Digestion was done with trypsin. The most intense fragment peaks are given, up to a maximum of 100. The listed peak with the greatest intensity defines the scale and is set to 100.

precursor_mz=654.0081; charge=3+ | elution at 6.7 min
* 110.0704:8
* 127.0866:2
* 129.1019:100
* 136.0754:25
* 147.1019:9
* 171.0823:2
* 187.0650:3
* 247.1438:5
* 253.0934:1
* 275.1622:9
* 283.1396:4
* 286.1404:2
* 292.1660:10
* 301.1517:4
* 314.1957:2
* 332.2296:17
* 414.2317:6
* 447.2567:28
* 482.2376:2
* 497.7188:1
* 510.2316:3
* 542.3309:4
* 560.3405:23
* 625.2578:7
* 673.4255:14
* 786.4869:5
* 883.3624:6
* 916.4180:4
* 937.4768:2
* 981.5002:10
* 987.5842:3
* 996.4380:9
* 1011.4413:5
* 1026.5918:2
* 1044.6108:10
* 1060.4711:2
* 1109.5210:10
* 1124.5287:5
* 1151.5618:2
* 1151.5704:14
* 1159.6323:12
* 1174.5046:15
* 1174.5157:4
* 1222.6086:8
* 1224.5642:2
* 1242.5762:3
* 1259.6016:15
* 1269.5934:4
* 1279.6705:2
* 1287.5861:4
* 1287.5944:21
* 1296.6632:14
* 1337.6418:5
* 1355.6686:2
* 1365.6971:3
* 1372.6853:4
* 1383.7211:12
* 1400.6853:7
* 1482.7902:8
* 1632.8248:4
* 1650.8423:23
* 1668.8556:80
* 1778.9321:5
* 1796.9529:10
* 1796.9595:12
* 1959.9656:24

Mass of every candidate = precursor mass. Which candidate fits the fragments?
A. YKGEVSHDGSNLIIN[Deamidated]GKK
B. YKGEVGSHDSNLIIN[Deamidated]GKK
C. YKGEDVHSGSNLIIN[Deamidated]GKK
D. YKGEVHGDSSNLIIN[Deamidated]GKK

A = YKGEVSHDGSNLIIN[Deamidated]GKK. Totals of matched b and y ions: 17 for A, 14 for B, 15 for C and 14 for D.

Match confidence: 98%
Explained peaks:
110.07  imm. H
129.10  y1-H2O+
136.08  imm. Y
253.09  internal HD
286.14  internal GEV
292.17  b2+
301.15  internal N[Deamidated]GK
332.23  y3+
447.26  y4+
560.34  y5+
673.43  y6+
916.42  b8+
987.58  y9+
1026.59  y10-H2O+
1044.61  y10+
1060.47  b10+
1159.63  y11+
1174.52  b11+
1259.60  a12+
1269.59  b12-H2O+
1279.67  y12-NH3+
1287.59  b12+
1372.69  a13+
1383.72  y13+
1400.69  b13+
1482.79  y14+
1650.84  y16-H2O+
1668.86  y16+
1778.93  y17-H2O+
1796.95  y17+